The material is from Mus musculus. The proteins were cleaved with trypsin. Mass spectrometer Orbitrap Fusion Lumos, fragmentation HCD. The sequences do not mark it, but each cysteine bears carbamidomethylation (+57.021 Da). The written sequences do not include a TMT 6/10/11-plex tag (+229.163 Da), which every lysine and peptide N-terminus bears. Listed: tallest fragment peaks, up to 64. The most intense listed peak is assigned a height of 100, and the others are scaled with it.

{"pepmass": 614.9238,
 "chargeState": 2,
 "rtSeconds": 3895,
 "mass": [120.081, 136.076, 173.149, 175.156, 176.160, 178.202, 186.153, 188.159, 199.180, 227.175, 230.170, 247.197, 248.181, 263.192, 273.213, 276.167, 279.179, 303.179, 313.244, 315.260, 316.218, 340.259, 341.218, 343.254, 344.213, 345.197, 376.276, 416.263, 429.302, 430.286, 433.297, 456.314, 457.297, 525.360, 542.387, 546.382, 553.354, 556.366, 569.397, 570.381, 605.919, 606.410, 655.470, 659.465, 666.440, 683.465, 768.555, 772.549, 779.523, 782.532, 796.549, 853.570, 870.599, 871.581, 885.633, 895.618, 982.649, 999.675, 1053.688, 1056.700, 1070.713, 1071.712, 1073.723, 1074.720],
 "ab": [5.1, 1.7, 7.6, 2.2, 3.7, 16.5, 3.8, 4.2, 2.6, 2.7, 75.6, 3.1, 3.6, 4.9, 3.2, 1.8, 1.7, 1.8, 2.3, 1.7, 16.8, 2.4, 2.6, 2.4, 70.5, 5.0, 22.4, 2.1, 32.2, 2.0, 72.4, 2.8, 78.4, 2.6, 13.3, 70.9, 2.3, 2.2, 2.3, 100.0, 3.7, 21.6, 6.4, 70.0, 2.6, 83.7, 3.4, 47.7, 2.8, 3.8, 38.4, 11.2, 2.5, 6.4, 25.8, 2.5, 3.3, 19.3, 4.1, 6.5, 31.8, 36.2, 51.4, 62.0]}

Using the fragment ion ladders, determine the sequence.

Precursor m/z = 614.9238, charge = 2+, neutral mass = 1227.833 Da.

y ladder as read from the C-terminus, with water plus a proton (19.018) as the base:
y1 376.276: +357.258 = K(+229.16)
y2 433.297: +57.021 = G
y3 546.382: +113.085 = L/I
y4 659.465: +113.083 = L/I
y5 772.549: +113.084 = L/I
y6 885.633: +113.084 = L/I
Mass difference, last y ion to MH+: 343.21 = N with the terminal +229.16

Starting from a proton (1.007), the b series reads from the N-terminus:
b1 344.213: +343.206 = N with the terminal +229.16
b2 457.297: +113.084 = L/I
b3 570.381: +113.084 = L/I
b4 683.465: +113.084 = L/I
b5 796.549: +113.084 = L/I
b6 853.570: +57.021 = G
From the final b ion to the whole peptide (MH+ minus water): 357.26 = K(+229.16)

Assigned peptide NLLLLGK, theoretical mass 1227.832 Da. The masses do not tell L from I, so that choice is not read from the ladders.

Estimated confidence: confident
Peak labels: 570.381 is b3, 683.465 is b4, 457.297 is b2, 230.170 is intact tag, 433.297 is y2, 546.382 is y3, 344.213 is b1, 659.465 is y4, 772.549 is y5, 796.549 is b5, 429.302 is a2, 885.633 is y6, 376.276 is y1, 606.410 is precursor-NH3^2, 316.218 is a1, 542.387 is a3, 853.570 is b6, 655.470 is a4, 605.919 is precursor-H2O^2, 768.555 is a5, 779.523 is b5-NH3, 227.175 is int. LL, 666.440 is b4-NH3, 199.180 is int. LL-CO, 340.259 is int. LLL, 553.354 is b3-NH3